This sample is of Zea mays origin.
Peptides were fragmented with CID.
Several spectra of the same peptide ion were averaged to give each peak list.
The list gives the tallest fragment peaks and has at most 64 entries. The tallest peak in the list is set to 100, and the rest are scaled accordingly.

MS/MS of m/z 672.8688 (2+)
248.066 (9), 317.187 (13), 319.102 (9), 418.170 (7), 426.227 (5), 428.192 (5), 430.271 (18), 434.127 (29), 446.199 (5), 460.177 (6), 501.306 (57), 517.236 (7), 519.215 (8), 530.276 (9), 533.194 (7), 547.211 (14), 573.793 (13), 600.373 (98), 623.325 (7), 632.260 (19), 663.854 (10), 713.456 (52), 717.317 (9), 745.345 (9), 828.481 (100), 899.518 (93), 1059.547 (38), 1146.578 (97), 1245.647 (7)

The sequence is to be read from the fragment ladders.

The precursor ion (m/z 672.8688, charge 2+) has a neutral mass of 1343.723 Da.

y ions read from the C-terminal end; the starting point is water plus a proton (19.018):
y(n) 317.187: +298.169 = residues not identified by this step
y(n) 430.271: +113.084 = L/I
y(n) 501.306: +71.035 = A
y(n) 600.373: +99.067 = V
y(n) 713.456: +113.083 = L/I
y(n) 828.481: +115.025 = D
y(n) 899.518: +71.037 = A
y(n) 1059.547: +160.029 = a gap consistent with C + G
y(n) 1146.578: +87.031 = S
y(n) 1245.647: +99.069 = V
Difference between MH+ and the last y ion: 99.08 = V

The b ladder begins at 1.007 (a proton) and is read from the N-terminus:
b(n) 446.199: +445.192 = residues not identified by this step
b(n) 517.236: +71.037 = A
b(n) 632.260: +115.024 = D
b(n) 745.345: +113.085 = L/I

Partial sequence: VVS<gap 160.029>ADLVAL<gap 298.169>. L is written for L/I.

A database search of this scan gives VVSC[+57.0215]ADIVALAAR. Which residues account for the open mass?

Gap 160.029 -> C[+57.0215] (160.031)
Gap 298.169 -> AAR (298.175)
Calculated mass 1343.723 Da; observed 1343.723 Da.

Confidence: very high, 99%
Fragment ions: 248.07 = internal-SC[+57.0215] | 317.19 = y3 | 319.10 = internal-SC[+57.0215]A | 418.17 = internal-VSC[+57.0215]A | 428.19 = b4-H2O | 430.27 = y4 | 434.13 = internal-SC[+57.0215]AD | 446.20 = b4 | 460.18 = internal-C[+57.0215]ADI | 501.31 = y5 | 517.24 = b5 | 530.28 = y10++ | 573.79 = y11++ | 600.37 = y6 | 623.33 = y12++ | 632.26 = b6 | 663.85 = prec-H2O++ | 713.46 = y7 | 745.35 = b7 | 828.48 = y8 | 899.52 = y9 | 1059.55 = y10 | 1146.58 = y11 | 1245.65 = y12